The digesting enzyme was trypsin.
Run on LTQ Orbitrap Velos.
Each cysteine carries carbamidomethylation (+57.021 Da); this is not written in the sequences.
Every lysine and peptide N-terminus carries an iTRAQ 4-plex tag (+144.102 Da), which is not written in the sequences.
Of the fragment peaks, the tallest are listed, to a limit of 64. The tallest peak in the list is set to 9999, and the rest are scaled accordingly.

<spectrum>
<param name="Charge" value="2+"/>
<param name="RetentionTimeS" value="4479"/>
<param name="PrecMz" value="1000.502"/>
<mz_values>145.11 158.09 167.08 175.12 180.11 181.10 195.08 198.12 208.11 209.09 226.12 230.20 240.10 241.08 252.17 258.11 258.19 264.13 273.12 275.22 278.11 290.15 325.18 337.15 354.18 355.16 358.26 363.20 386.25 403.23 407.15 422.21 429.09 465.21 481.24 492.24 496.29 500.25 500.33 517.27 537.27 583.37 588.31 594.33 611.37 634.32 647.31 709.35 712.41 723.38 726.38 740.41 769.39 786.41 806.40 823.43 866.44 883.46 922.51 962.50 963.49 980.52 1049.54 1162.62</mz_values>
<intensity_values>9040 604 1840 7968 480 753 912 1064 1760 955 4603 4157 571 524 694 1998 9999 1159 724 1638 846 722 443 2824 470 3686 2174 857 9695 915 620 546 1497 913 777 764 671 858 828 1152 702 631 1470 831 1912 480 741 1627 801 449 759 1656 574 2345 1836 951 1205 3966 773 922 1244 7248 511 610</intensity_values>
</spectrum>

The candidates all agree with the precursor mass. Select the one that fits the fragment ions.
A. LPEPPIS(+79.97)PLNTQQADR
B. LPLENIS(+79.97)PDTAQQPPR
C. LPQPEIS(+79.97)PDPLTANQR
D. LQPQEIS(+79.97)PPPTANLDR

(D)
Match counts for b and y ions: 3 for A, 2 for B, 2 for C and 12 for D.

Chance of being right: 99%
Peak assignments: y1 175.12; y2 290.15; y3 403.23; y4 517.27; y5 588.31; y7 786.41; y8 883.46; y9 980.52; b1 258.19; b2 386.25; b4 611.37; b5 740.41; y1-NH3 158.09; y2-NH3 273.12; y4-NH3 500.25; y7-NH3 769.39; y8-NH3 866.44; y9-H2O 962.50; y9-NH3 963.49; y10-H3PO4 1049.54; y11-H3PO4 1162.62; b5-NH3 723.38; b7-H3PO4 922.51; a1 230.20; a2 358.26; a4 583.37; a5 712.41; internal-QP-CO 198.12; internal-QP 226.12; internal-QE-H2O 240.10; internal-QE 258.11; internal-PQE-H2O 337.15; internal-QPQ 354.18; internal-PQE 355.16; internal-PPTAN 481.24; internal-PPTANL 594.33; cleaved tag 145.11